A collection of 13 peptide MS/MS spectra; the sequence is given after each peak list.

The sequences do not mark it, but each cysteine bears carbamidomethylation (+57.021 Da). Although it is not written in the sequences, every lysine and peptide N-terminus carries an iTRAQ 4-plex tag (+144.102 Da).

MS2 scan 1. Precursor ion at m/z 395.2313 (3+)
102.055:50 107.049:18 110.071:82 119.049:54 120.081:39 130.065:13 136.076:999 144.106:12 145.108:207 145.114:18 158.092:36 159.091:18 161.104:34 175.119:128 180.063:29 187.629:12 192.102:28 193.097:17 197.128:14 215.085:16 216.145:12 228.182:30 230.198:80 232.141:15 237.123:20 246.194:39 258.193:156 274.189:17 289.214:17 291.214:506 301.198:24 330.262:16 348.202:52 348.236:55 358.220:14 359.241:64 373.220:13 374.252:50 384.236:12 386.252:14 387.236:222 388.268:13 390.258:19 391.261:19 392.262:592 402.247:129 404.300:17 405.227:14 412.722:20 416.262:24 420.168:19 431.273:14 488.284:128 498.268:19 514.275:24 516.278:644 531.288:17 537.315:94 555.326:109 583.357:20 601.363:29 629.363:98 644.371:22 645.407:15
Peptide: LEELYTK
Match probability: 99%
Matched peaks:
  102.055 immonium E
  136.076 immonium Y
  145.108 cleaved tag
  187.629 y2-H2O++
  230.198 a1
  258.193 b1
  274.189 y1-NH3
  291.214 y1
  359.241 a2
  374.252 y2-H2O
  387.236 b2
  392.262 y2
  488.284 a3
  498.268 b3-H2O
  516.278 b3
  537.315 y3-H2O
  555.326 y3
  601.363 a4
  629.363 b4

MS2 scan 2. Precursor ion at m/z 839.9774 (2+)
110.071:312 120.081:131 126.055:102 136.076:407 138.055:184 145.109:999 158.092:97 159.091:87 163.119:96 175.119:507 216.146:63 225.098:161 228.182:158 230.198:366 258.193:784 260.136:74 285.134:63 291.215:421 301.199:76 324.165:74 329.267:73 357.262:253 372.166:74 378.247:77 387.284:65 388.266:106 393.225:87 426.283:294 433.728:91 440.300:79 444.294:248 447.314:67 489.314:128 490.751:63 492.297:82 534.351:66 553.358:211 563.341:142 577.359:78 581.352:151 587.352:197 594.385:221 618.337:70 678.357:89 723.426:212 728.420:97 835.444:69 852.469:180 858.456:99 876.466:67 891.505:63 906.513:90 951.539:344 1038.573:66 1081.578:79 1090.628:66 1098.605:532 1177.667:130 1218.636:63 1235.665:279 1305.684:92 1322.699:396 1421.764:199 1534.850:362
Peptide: LVSHFVEEFKR
Match probability: 99%
Matched peaks:
  110.071 immonium H
  120.081 immonium F
  145.109 cleaved tag
  158.092 y1-NH3
  175.119 y1
  225.098 internal SH
  230.198 a1
  258.193 b1
  285.134 internal HF
  324.165 internal VSH
  329.267 a2
  357.262 b2
  372.166 internal SHF
  426.283 b3-H2O
  444.294 b3
  447.314 y2
  553.358 a4
  563.341 b4-H2O
  577.359 y3-NH3
  581.352 b4
  594.385 y3
  618.337 y8++
  678.357 internal EEFK
  723.426 y4
  728.420 b5
  835.444 y5-NH3
  852.469 y5
  951.539 y6
  1081.578 y7-NH3
  1098.605 y7
  1218.636 y8-NH3
  1235.665 y8
  1322.699 y9
  1421.764 y10

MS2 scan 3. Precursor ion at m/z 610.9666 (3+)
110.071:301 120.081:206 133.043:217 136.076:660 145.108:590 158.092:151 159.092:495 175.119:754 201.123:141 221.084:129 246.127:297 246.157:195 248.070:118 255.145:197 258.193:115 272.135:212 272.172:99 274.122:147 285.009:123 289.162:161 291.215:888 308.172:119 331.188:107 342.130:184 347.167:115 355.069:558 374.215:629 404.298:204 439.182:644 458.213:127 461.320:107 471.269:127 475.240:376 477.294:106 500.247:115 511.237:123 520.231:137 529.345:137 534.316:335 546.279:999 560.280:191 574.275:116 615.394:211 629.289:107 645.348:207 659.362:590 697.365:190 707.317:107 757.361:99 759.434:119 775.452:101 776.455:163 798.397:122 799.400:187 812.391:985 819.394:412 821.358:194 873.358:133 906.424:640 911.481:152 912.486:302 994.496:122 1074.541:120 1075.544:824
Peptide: TQPPEDISCIAWNR
Match probability: 99%
Matched peaks:
  133.043 immonium C(cam)
  145.108 cleaved tag
  158.092 y1-NH3
  159.092 immonium W
  175.119 y1
  201.123 internal IS
  246.127 internal CI-CO
  246.157 b1
  248.070 internal SC
  272.135 y2-NH3
  274.122 internal CI
  289.162 y2
  342.130 internal PED
  374.215 b2
  439.182 internal PPED
  458.213 y3-NH3
  471.269 b3
  475.240 y3
  546.279 y4
  659.362 y5
  697.365 b5
  812.391 b6
  819.394 y6
  906.424 y7
  994.496 b8-H2O

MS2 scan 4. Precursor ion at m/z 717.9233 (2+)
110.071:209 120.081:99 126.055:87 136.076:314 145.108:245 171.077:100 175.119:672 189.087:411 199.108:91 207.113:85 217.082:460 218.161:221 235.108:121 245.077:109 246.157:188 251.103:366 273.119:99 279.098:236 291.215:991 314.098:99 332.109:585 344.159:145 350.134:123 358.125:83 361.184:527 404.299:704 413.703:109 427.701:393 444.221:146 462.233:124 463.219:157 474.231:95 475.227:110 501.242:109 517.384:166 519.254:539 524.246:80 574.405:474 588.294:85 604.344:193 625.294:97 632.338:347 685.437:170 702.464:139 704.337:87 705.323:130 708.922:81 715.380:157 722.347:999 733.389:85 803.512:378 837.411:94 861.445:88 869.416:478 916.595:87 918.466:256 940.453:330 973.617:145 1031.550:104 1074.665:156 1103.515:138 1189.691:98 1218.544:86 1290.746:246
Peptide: TDTGLTQGLLK
Match probability: 99%
Matched peaks:
  145.108 cleaved tag
  189.087 internal DT-CO
  217.082 internal DT
  218.161 a1
  246.157 b1
  291.215 y1
  361.184 b2
  404.299 y2
  444.221 b3-H2O
  462.233 b3
  501.242 b4-H2O
  517.384 y3
  519.254 b4
  574.405 y4
  604.344 a5
  632.338 b5
  685.437 y5-NH3
  702.464 y5
  708.922 parent-H2O++
  715.380 b6-H2O
  733.389 b6
  803.512 y6
  861.445 b7
  916.595 y7
  918.466 b8
  973.617 y8
  1031.550 b9
  1074.665 y9
  1189.691 y10

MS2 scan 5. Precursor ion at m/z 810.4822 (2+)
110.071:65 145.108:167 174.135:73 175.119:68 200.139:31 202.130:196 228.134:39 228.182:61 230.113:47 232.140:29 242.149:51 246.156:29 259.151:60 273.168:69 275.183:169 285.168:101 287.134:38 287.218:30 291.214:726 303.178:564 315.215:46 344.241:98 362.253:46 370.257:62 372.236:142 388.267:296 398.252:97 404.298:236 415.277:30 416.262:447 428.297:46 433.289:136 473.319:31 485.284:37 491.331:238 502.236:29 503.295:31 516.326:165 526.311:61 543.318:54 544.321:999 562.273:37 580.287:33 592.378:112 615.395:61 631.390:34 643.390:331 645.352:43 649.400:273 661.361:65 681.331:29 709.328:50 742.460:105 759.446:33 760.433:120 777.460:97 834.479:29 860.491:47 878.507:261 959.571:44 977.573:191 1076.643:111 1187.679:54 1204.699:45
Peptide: GTIQVVTQGTSLK
Match probability: 99%
Matched peaks:
  145.108 cleaved tag
  174.135 a1
  200.139 internal QV-CO
  202.130 b1
  228.134 internal QV
  230.113 internal TQ
  242.149 internal IQ
  275.183 a2
  285.168 b2-H2O
  287.134 internal TQG
  291.214 y1
  303.178 b2
  388.267 a3
  398.252 b3-H2O
  404.298 y2
  416.262 b3
  473.319 y3-H2O
  491.331 y3
  516.326 a4
  526.311 b4-H2O
  544.321 b4
  592.378 y4
  615.395 a5
  631.390 y5-H2O
  643.390 b5
  649.400 y5
  742.460 b6
  759.446 y6-H2O
  760.433 y6-NH3
  777.460 y6
  860.491 y7-H2O
  878.507 y7
  959.571 y8-H2O
  977.573 y8
  1076.643 y9
  1187.679 y10-NH3
  1204.699 y10

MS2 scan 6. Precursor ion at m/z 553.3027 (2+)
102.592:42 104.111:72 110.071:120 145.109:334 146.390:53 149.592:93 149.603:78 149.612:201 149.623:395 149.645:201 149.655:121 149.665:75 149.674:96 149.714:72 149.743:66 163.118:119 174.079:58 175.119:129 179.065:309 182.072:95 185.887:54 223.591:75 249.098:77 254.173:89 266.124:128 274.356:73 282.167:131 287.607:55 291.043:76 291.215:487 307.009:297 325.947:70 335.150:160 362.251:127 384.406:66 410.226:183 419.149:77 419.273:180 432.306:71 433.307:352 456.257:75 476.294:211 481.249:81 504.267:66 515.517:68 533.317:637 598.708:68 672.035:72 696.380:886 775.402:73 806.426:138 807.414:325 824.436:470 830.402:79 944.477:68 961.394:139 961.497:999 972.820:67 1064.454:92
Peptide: HQYGGGAK
Match probability: 99%
Matched peaks:
  110.071 immonium H
  145.109 cleaved tag
  254.173 a1
  282.167 b1
  291.215 y1
  362.251 y2
  410.226 b2
  419.273 y3
  476.294 y4
  533.317 y5
  696.380 y6
  807.414 y7-NH3
  824.436 y7

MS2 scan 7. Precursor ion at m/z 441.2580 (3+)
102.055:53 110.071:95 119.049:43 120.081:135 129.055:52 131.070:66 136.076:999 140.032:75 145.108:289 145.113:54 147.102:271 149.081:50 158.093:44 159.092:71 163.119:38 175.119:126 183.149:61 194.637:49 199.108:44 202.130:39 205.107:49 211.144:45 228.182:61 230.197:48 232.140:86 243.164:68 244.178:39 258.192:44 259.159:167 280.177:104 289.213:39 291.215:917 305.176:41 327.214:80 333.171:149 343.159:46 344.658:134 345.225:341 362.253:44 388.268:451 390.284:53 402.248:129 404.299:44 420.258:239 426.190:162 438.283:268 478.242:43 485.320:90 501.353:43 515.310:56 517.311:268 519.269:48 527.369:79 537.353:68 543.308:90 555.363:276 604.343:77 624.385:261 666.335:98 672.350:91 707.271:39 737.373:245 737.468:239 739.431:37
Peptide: SLPIYSPEK
Match probability: 99%
Matched peaks:
  102.055 immonium E
  136.076 immonium Y
  145.108 cleaved tag
  183.149 internal LP-CO
  211.144 internal LP
  232.140 b1
  259.159 y3++
  291.215 y1
  327.214 b2-H2O
  345.225 b2
  402.248 y2-H2O
  420.258 y2
  517.311 y3
  527.369 a4
  537.353 b4-H2O
  555.363 b4
  604.343 y4

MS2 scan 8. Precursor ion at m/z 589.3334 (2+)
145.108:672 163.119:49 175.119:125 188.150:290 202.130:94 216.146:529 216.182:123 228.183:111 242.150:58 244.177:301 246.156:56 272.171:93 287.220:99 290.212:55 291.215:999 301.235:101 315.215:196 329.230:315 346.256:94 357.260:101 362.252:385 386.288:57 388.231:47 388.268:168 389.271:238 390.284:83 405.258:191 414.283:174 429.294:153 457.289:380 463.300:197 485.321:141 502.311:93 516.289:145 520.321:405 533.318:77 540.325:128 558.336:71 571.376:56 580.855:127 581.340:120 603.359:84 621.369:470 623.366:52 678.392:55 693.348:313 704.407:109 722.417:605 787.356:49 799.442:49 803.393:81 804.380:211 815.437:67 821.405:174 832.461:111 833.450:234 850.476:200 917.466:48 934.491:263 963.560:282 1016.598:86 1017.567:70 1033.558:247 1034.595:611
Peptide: VIQCQNK
Match probability: 99%
Matched peaks:
  145.108 cleaved tag
  216.182 a1
  244.177 b1
  291.215 y1
  357.260 b2
  388.231 y2-NH3
  405.258 y2
  485.321 b3
  516.289 y3-NH3
  533.318 y3
  693.348 y4
  804.380 y5-NH3
  821.405 y5
  917.466 y6-NH3
  934.491 y6

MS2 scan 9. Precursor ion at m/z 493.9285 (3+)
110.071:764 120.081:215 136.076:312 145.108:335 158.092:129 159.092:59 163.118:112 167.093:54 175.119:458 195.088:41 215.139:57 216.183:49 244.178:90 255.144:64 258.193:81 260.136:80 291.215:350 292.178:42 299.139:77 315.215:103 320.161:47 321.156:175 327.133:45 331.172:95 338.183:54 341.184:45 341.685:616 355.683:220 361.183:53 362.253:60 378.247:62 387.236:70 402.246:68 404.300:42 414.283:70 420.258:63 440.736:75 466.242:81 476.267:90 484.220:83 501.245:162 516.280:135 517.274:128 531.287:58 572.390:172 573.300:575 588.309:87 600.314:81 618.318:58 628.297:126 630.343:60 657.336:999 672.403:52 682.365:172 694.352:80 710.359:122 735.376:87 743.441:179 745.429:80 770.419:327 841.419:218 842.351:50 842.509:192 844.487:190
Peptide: IEEGHIGVYYR
Match probability: 99%
Matched peaks:
  110.071 immonium H
  136.076 immonium Y
  145.108 cleaved tag
  158.092 y1-NH3
  167.093 internal GH-CO
  175.119 y1
  195.088 internal GH
  258.193 b1
  299.139 internal YY-CO
  320.161 internal GVY
  321.156 y2-NH3
  327.133 internal YY
  338.183 y2
  355.683 b5++
  387.236 b2
  440.736 b7++
  484.220 y3-NH3
  501.245 y3
  516.280 b3
  573.300 b4
  600.314 y4
  657.336 y5
  682.365 a5
  710.359 b5
  770.419 y6

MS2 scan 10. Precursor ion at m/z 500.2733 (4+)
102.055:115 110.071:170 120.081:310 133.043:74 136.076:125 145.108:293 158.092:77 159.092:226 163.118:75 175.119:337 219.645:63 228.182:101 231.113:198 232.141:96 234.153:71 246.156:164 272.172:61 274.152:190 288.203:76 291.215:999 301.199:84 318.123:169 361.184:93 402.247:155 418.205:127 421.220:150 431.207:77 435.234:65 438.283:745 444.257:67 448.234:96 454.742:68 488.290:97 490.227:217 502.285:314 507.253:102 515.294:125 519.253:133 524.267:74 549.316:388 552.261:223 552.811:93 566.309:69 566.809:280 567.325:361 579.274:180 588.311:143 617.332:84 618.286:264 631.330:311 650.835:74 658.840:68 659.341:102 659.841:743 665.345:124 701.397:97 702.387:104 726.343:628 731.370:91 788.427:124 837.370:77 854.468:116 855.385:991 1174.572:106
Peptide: SEEQLKEEGIEFK
Match probability: 99%
Matched peaks:
  102.055 immonium E
  120.081 immonium F
  145.108 cleaved tag
  219.645 y2++
  232.141 b1
  291.215 y1
  361.184 b2
  402.247 internal KE
  438.283 y2
  490.227 b3
  502.285 b6++
  549.316 y3-H2O
  566.809 b7++
  567.325 y3
  588.311 internal KEEG
  618.286 b4
  631.330 b8++
  650.835 b9-H2O++
  659.841 b9++
  731.370 b5

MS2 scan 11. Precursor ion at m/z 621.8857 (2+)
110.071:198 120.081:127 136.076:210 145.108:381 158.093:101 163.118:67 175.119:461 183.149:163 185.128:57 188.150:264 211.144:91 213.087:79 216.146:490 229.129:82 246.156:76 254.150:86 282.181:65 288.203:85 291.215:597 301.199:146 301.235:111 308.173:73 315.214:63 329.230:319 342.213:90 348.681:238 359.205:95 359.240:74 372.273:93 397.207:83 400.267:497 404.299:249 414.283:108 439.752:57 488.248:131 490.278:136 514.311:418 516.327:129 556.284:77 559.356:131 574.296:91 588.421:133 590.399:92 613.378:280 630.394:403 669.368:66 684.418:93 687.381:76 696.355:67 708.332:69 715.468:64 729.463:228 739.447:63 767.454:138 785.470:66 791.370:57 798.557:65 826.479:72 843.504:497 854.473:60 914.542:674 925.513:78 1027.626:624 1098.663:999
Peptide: ALANVATVLAR
Match probability: 99%
Matched peaks:
  145.108 cleaved tag
  158.093 y1-NH3
  175.119 y1
  185.128 internal LA
  188.150 a1
  216.146 b1
  229.129 y2-NH3
  246.156 y2
  301.235 a2
  329.230 b2
  342.213 y3-NH3
  359.240 y3
  372.273 a3
  400.267 b3
  514.311 b4
  559.356 y5
  613.378 b5
  630.394 y6
  684.418 b6
  729.463 y7
  767.454 b7-H2O
  785.470 b7
  826.479 y8-NH3
  843.504 y8
  914.542 y9
  1027.626 y10

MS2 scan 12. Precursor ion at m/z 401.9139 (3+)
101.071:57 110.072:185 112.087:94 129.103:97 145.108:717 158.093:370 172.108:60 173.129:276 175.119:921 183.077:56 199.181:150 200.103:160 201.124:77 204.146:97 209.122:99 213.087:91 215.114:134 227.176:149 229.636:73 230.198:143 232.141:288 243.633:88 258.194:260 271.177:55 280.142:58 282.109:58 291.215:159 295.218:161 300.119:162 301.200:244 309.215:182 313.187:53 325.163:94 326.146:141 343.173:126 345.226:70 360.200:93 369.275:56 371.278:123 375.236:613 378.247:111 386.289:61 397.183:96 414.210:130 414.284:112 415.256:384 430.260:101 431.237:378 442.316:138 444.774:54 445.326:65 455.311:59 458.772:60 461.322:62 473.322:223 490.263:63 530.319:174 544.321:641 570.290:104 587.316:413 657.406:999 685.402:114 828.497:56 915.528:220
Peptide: SLKPDSIR
Match probability: 99%
Matched peaks:
  112.087 immonium R-NH3
  145.108 cleaved tag
  158.093 y1-NH3
  175.119 y1
  204.146 a1
  232.141 b1
  271.177 y2-NH3
  282.109 internal PDS-H2O
  300.119 internal PDS
  309.215 b3++
  345.226 b2
  375.236 y3
  415.256 b5++
  430.260 y6++
  458.772 b6++
  490.263 y4
  570.290 y5-NH3
  587.316 y5

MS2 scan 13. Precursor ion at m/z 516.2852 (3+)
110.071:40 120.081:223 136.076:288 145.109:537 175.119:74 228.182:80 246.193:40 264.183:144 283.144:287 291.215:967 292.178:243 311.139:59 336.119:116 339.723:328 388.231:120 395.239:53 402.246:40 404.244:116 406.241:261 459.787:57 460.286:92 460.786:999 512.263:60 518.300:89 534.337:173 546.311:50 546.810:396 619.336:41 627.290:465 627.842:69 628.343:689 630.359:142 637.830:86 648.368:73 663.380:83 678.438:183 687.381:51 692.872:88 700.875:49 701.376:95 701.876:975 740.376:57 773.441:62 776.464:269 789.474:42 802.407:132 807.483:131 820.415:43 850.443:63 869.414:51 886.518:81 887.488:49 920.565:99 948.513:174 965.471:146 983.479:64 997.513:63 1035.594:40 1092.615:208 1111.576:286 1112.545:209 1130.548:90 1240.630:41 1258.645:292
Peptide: FYGDLEKDK
Match probability: 99%
Matched peaks:
  120.081 immonium F
  136.076 immonium Y
  145.109 cleaved tag
  264.183 a1
  291.215 y1
  292.178 b1
  336.119 internal YGD
  339.723 y3++
  388.231 y2-H2O
  395.239 y4-H2O++
  402.246 internal EK
  404.244 y4++
  406.241 y2
  460.786 y5++
  512.263 b3
  518.300 y6++
  546.810 y7++
  619.336 y8-H2O++
  627.290 b4
  628.343 y8++
  630.359 internal DLEK
  678.438 y3
  740.376 b5
  789.474 y4-H2O
  807.483 y4
  869.414 b6
  920.565 y5
  1035.594 y6
  1092.615 y7

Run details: The sample analysed here came from Mus musculus. Experimental condition: material: sperm; itraq mix: Cmtm4 knockout and wild type. Digestion of the proteins employed trypsin. Tandem mass spectra were obtained on Q Exactive.